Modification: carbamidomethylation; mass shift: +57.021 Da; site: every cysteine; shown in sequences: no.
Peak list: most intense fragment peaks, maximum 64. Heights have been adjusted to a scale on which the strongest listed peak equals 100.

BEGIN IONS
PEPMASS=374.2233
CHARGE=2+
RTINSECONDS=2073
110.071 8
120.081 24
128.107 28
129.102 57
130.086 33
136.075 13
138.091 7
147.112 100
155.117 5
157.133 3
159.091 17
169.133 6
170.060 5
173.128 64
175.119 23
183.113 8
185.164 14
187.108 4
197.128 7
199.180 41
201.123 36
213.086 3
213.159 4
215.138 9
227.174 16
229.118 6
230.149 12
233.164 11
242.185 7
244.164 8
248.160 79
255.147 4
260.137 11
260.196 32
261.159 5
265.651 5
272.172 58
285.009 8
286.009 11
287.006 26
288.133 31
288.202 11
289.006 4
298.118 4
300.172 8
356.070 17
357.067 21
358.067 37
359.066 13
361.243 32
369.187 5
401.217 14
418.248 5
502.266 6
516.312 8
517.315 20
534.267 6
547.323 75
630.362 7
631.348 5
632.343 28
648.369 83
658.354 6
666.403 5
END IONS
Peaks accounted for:
129.102 → y1-18
130.086 → y1-17
147.112 → y1
159.091 → immonium W
173.128 → a2
183.113 → b2-18
197.128 → internal-IT-18
201.123 → b2
215.138 → internal-IT
230.149 → y2-18
248.160 → y2
260.137 → internal-TW-28
265.651 → y4-17^2+
288.133 → internal-TW
300.172 → internal-WI
361.243 → y3
369.187 → b3-18
401.217 → internal-TWI
502.266 → internal-TWIT
547.323 → y4
630.362 → y5-18
631.348 → y5-17
648.369 → y5
Top candidate: VTWITK
Chance of being right: 99%
Other possibilities: -
PTMs: none | Monoisotopic mass: 746.4327 Da | Cleavages seen: 5 of 5 | Precursor neutral mass: 746.432 Da | Residues the ladder does not order: none

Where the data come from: The sample was prepared from Homo sapiens. Cleavage enzyme: trypsin. Fragmentation type: HCD.